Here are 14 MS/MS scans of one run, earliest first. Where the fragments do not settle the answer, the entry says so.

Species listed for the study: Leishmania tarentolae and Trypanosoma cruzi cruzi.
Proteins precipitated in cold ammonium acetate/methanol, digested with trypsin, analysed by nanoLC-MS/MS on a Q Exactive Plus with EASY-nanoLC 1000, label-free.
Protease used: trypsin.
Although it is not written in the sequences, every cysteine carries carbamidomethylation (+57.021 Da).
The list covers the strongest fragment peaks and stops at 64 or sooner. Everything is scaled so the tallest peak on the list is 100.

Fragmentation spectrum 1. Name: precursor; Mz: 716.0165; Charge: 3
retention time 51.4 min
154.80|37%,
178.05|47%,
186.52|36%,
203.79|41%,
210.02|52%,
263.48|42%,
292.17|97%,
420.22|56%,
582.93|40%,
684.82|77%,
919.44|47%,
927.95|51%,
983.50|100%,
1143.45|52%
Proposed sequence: YKQDYEAHKESELHVNR [low]
Observed mass: 2145.028 Da
Peak annotations:
983.50 → y8
292.17 → b2
420.22 → b3
927.95 → y15 2+
919.44 → y15-NH3 2+

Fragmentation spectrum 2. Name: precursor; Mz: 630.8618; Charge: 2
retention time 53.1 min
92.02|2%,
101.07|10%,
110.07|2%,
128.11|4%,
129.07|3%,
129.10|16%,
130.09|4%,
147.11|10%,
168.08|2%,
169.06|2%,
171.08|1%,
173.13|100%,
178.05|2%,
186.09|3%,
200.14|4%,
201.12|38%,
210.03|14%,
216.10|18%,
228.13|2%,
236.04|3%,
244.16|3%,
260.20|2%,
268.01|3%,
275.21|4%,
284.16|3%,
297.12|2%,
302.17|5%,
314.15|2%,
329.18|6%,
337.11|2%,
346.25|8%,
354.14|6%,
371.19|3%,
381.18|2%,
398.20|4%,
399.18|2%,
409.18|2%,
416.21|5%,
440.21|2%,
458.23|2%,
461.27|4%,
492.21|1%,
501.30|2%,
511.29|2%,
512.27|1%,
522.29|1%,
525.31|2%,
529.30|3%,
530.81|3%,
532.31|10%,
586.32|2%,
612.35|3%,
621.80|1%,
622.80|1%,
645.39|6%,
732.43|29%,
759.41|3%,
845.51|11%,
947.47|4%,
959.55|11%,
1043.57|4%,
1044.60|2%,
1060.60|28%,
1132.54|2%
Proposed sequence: TVTNLSIADAKK [very high]
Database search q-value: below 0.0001
Observed mass: 1259.709 Da
Peak annotations:
173.13 → a2
201.12 → b2
732.43 → y7
1060.60 → y10
216.10 → internal TN
129.10 → y1-H2O
959.55 → y9
845.51 → y8
147.11 → y1
532.31 → y5
346.25 → y3
329.18 → internal TNL
645.39 → y6
302.17 → b3
416.21 → b4
130.09 → y1-NH3
461.27 → y4
200.14 → internal AK
398.20 → b4-H2O
275.21 → y2
1043.57 → y10-NH3
529.30 → b5
284.16 → b3-H2O
530.81 → y10 2+
371.19 → internal IADA
511.29 → b5-H2O
399.18 → b4-NH3
501.30 → a5
228.13 → internal NL
522.29 → y10-NH3 2+
512.27 → b5-NH3
Looks chimeric with: QGQGMFSHQLK [z=2] - b2 186.09, y2 260.20, b3 314.15, y4 525.31, y5 612.35, y6 759.41

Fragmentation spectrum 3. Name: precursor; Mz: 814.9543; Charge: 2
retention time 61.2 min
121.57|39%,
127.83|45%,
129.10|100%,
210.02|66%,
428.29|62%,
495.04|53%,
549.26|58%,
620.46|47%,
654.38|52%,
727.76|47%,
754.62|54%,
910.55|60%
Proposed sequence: GFTKDVAGKAPEPAIK [high]
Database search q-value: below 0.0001
Observed mass: 1627.894 Da
Peak annotations:
129.10 → y1-H2O
428.29 → y4
910.55 → y9
549.26 → b5
654.38 → y6

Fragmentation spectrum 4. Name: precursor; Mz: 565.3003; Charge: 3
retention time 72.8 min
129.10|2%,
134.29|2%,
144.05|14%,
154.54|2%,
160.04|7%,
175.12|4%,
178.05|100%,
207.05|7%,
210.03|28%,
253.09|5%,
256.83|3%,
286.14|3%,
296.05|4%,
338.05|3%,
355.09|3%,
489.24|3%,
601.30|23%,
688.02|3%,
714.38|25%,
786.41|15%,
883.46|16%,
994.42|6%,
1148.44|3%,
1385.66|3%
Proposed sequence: IRSEDLPPPSLNAER [high]
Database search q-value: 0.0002
Observed mass: 1692.879 Da
Peak annotations:
714.38 → b6
601.30 → b5
883.46 → y8
786.41 → y7
175.12 → y1
489.24 → y4

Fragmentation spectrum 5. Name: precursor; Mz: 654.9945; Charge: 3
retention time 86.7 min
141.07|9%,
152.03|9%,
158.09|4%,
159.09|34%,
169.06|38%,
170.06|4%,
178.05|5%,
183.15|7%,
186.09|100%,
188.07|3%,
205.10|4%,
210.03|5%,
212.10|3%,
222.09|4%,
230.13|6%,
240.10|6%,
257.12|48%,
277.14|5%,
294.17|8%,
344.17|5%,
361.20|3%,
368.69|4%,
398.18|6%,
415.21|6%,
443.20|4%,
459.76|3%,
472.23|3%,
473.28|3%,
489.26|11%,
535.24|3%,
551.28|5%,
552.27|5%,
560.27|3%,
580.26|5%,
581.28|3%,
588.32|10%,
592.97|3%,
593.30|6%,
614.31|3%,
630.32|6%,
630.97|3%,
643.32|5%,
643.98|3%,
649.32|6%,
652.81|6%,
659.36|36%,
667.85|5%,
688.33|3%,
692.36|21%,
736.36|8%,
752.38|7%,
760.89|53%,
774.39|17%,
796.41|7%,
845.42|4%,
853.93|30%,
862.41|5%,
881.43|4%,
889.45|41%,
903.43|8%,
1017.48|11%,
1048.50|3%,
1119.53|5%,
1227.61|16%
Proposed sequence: GQAWHRPINEDAVQRW [very high]
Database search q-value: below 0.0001
Observed mass: 1961.962 Da
Peak annotations:
186.09 → b2
760.89 → y12 2+
257.12 → b3
889.45 → y14 2+
169.06 → b2-NH3
659.36 → y5
159.09 → Imm-W
853.93 → y13 2+
692.36 → y11 2+
774.39 → y6
1227.61 → y10
1017.48 → y8
489.26 → y3
588.32 → y4
903.43 → y7
294.17 → internal HR
736.36 → b6
752.38 → y12-NH3 2+
652.81 → b11 2+
593.30 → y14 3+
240.10 → b3-NH3
649.32 → p-NH3 3+
415.21 → a4
551.28 → internal AWHR
552.27 → a5
580.26 → b5
344.17 → y2-NH3
170.06 → b2-NH3 isotope
158.09 → a2
443.20 → b4
205.10 → y1
368.69 → b6 2+
845.42 → y13-NH3 2+
472.23 → y3-NH3
688.33 → b12 2+
614.31 → y10 2+
361.20 → y2

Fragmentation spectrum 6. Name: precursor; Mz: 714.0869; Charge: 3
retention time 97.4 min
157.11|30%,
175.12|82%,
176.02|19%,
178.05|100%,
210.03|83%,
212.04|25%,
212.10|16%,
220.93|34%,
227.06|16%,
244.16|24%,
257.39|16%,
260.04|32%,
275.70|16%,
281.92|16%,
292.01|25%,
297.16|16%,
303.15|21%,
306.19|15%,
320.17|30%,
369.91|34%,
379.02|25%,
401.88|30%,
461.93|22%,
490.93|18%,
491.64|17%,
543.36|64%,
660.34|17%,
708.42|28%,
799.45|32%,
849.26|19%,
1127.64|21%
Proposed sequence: not identified
Observed mass: 2139.239 Da

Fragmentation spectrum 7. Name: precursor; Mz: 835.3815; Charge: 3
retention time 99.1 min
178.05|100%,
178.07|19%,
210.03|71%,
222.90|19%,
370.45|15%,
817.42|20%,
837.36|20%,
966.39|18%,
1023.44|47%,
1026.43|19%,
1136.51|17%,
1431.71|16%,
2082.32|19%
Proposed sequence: MREFMAAEGIMSEDQLNKM(+15.99)EK [low]; else MREFMAAEGIM(+15.99)SEDQLNKMEK [very low]
Observed mass: 2503.123 Da
Peak annotations for the first candidate:
1023.44 → b9
837.36 → b7
1136.51 → b10

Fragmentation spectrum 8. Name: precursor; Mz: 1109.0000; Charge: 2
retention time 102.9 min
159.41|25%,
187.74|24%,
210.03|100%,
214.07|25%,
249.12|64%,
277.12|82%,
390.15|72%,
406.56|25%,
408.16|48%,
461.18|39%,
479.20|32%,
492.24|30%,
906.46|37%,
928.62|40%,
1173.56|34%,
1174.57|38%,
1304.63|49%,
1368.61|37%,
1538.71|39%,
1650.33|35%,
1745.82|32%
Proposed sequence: EFMAAEGIMSEDQLNKM(+15.99)EK [high]
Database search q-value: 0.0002
Observed mass: 2215.985 Da
Peak annotations:
277.12 → b2
390.15 → b3-H2O
249.12 → a2
408.16 → b3
1538.71 → y13
461.18 → b4-H2O
906.46 → y7
1368.61 → y11
1745.82 → y16-CH4SO
479.20 → b4

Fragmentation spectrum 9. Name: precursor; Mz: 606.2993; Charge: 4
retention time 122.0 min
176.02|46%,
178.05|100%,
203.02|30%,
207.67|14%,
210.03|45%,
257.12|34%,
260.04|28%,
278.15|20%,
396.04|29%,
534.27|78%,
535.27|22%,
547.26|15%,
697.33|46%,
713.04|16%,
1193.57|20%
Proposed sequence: KLTEKEWDYYIQQYGAQMK [low]
Observed mass: 2421.168 Da
Peak annotations:
534.27 → y5
697.33 → y6
257.12 → internal GAQ
278.15 → y2
1193.57 → b9

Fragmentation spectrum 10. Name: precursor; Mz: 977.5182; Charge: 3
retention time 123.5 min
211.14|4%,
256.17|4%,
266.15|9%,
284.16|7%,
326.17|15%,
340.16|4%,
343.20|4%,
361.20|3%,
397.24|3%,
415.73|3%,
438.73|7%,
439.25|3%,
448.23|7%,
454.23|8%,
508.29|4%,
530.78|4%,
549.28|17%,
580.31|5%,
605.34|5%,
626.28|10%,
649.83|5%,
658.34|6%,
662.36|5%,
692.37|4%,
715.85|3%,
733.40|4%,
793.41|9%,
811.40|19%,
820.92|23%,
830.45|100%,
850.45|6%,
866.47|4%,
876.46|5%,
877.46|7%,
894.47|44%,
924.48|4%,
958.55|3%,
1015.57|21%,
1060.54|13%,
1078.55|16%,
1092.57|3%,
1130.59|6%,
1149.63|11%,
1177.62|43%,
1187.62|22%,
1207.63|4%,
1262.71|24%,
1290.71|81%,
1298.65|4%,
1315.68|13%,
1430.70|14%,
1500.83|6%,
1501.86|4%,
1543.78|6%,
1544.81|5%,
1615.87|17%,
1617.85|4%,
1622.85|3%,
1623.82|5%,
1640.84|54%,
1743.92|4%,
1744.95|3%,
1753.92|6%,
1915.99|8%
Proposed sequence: unassigned
Observed mass: 2929.533 Da

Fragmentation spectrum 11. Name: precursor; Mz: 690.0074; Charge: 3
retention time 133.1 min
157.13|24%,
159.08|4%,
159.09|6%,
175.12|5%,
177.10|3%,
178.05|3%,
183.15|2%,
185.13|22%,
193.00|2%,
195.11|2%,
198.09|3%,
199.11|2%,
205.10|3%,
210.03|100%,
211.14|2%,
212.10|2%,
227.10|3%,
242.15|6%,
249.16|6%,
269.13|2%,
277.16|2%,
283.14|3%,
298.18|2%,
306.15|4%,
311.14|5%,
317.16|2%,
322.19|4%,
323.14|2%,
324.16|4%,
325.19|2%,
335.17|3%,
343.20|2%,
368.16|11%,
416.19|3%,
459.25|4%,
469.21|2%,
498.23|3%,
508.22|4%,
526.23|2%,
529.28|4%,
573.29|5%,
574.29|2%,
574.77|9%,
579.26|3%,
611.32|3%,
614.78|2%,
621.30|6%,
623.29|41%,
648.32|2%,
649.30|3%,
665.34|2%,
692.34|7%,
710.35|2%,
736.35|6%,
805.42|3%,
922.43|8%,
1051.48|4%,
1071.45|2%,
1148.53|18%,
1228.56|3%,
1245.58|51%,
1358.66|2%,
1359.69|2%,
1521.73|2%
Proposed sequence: LAGTGFYIPPEWYNHFR [very high]
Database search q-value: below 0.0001
Observed mass: 2067.000 Da
Peak annotations:
1245.58 → y9
623.29 → y9 2+
157.13 → a2
185.13 → b2
1148.53 → y8
368.16 → internal GFY
574.77 → y8 2+
922.43 → y6
692.34 → b7-H2O
736.35 → y5
159.09 → Imm-W
249.16 → internal YI-CO
242.15 → b3
573.29 → y4
311.14 → internal FY
175.12 → y1
1051.48 → y7
159.08 → internal GT
322.19 → y2
324.16 → internal PPE
459.25 → y3
306.15 → internal TGF
529.28 → b6-H2O
1228.56 → y9-NH3
177.10 → internal GF-CO
227.10 → internal PE
283.14 → internal FY-CO
205.10 → internal GF
805.42 → b8-H2O
1358.66 → y10
195.11 → internal PP
325.19 → b4-H2O
343.20 → b4
199.11 → internal PE-CO
710.35 → b7
183.15 → internal IP-CO
1521.73 → y11
614.78 → y9-NH3 2+
211.14 → internal IP
469.21 → internal TGFY
277.16 → internal YI

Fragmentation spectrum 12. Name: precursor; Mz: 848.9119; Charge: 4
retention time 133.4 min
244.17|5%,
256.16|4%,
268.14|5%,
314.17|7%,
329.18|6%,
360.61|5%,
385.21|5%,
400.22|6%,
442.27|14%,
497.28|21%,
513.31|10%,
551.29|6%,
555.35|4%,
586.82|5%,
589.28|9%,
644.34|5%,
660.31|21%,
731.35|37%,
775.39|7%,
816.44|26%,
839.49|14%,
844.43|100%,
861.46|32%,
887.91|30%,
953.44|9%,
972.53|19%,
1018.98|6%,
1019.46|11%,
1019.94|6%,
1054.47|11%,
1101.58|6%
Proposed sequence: (-17.03)-QRYSAAALKEALAMMPEGFETCDVSRPPQR [high]
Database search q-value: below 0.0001
Observed mass: 3391.618 Da
Peak annotations:
844.43 → b8
731.35 → b7
887.91 → y15 2+
816.44 → a8
660.31 → b6
497.28 → y4
972.53 → b9
442.27 → internal ALKE
839.49 → y7
1054.47 → y18 2+
953.44 → y16 2+
589.28 → b5
314.17 → internal EAL
329.18 → internal KEA
551.29 → b10 2+
1101.58 → b10
586.82 → b11 2+
268.14 → b2
256.16 → internal AAL

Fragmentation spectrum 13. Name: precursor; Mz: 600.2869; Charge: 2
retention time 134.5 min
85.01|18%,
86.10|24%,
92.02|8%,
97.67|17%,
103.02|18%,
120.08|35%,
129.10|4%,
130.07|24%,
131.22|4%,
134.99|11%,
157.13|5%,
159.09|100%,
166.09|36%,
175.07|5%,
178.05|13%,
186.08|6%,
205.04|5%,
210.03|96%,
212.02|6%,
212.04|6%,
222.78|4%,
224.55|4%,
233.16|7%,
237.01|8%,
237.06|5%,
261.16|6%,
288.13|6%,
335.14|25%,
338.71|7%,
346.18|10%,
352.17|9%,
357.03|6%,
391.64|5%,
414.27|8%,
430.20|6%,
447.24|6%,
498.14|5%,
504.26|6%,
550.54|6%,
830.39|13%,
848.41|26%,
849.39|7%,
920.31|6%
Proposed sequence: RSLM(+15.99)WGTWF [high]
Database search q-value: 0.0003
Observed mass: 1198.559 Da
Peak annotations:
159.09 → Imm-W
166.09 → y1
120.08 → Imm-F
848.41 → b7
86.10 → Imm-L/I
830.39 → b7-H2O
352.17 → y2
504.26 → b4

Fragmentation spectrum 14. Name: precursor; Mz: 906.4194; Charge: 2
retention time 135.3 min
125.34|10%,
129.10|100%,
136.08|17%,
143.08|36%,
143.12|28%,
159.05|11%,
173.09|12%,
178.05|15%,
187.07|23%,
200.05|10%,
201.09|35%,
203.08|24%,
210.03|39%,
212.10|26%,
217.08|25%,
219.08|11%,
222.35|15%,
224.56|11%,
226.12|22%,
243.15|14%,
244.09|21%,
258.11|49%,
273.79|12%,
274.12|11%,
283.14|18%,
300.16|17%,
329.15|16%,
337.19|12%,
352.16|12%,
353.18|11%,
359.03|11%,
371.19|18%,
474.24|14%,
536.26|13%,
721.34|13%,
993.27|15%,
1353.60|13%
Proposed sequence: no reliable match
Observed mass: 1810.824 Da